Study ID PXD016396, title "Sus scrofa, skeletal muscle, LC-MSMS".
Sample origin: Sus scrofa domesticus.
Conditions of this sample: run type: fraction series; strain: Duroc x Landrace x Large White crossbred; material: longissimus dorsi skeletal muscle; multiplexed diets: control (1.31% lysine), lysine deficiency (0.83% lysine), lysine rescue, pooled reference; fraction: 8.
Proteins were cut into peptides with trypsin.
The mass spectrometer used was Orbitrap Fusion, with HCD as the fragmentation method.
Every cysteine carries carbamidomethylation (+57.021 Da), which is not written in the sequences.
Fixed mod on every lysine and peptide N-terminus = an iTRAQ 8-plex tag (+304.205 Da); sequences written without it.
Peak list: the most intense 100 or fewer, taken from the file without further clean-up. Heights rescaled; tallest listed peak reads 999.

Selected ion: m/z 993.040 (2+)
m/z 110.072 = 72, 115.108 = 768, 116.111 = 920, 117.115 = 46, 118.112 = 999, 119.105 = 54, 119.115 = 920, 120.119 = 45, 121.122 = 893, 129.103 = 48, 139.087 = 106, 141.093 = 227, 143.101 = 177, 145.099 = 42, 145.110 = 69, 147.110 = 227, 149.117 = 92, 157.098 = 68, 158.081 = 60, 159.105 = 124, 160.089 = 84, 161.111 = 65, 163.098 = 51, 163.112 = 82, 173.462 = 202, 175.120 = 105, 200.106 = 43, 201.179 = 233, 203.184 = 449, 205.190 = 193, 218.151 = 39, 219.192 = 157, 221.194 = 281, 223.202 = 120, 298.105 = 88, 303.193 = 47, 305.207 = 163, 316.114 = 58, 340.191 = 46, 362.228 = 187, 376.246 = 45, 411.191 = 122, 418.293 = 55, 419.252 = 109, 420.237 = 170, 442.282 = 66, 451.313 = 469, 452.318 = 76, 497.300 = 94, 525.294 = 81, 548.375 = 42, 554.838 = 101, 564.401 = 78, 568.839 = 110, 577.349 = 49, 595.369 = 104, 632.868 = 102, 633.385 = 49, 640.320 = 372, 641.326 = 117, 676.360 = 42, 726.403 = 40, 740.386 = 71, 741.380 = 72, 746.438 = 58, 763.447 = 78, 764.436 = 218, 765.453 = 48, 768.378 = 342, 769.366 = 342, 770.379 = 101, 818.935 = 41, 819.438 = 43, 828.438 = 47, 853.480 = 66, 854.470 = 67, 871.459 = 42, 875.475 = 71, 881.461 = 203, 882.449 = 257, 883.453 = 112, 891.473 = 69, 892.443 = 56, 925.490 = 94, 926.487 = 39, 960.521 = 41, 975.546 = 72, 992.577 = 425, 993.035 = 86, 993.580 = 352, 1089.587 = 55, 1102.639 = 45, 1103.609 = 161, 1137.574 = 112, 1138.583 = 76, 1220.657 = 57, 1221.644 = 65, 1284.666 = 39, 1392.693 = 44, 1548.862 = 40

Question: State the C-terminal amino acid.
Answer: Lysine (K).

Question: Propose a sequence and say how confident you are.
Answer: GYDEIPLEPTDK (0.99)

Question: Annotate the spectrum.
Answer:
y1 451.313
y4 764.436
y7 1103.609
b1 362.228
b2 525.294
b3 640.320
b4 769.366
b5 882.449
b8 1221.644
y4-H2O 746.438
y5-H2O 875.475
a2 497.300
parent 2+ 993.035
reporter 115.108
reporter 116.111
reporter 117.115
reporter 118.112
reporter 119.105
reporter 119.115
reporter 120.119
reporter 121.122
y1 isotope 452.318
b3 isotope 641.326
b5 isotope 883.453

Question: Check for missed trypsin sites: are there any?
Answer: Missed cleavages: none.

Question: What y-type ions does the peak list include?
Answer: y1, y4 and y7.